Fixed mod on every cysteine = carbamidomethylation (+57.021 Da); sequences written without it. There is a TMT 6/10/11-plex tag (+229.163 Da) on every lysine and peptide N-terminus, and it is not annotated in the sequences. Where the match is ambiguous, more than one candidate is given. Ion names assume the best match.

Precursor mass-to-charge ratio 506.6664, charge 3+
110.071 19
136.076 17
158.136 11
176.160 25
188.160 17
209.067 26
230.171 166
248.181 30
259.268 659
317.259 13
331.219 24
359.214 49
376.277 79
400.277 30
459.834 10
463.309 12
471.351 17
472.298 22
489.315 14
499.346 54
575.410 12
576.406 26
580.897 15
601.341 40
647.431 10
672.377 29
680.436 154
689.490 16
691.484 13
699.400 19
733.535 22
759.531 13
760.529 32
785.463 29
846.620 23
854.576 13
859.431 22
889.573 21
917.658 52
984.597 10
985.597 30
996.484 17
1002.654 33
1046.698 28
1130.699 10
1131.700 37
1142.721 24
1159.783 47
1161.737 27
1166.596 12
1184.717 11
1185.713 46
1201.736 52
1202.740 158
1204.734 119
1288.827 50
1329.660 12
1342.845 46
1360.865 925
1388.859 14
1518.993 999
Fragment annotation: 376.277 y1; 733.535 y2; 846.620 y3; 917.658 y4; 1046.698 y5; 1159.783 y6; 359.214 b1; 472.298 b2; 601.341 b3; 672.377 b4; 785.463 b5; 1142.721 b6; 331.219 a1; 230.171 cleaved tag
Plausible peptides: {"ELEALKK": "fairly high"}
PTMs: only the fixed ones; Elemental formula: C61[13C]12H127N12[15N]3O18; Calculated monoisotopic mass: 1516.9797 Da; Error: -1.5 ppm; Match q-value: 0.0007; Protein match: Ribosomal RNA small subunit methyltransferase I (rsmI, P37544); Taxon: Bacillus subtilis; Neutral mass: 1516.977 Da

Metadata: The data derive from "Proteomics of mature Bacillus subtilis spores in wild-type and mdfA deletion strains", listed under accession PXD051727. Sample organism: Bacillus subtilis PY79. Sample conditions: strain: PY79; material: mature spores; extract: high pH reversed-phase peptide fraction; fraction: 5. Proteolytic enzyme: trypsin. MS instrument: Orbitrap Fusion.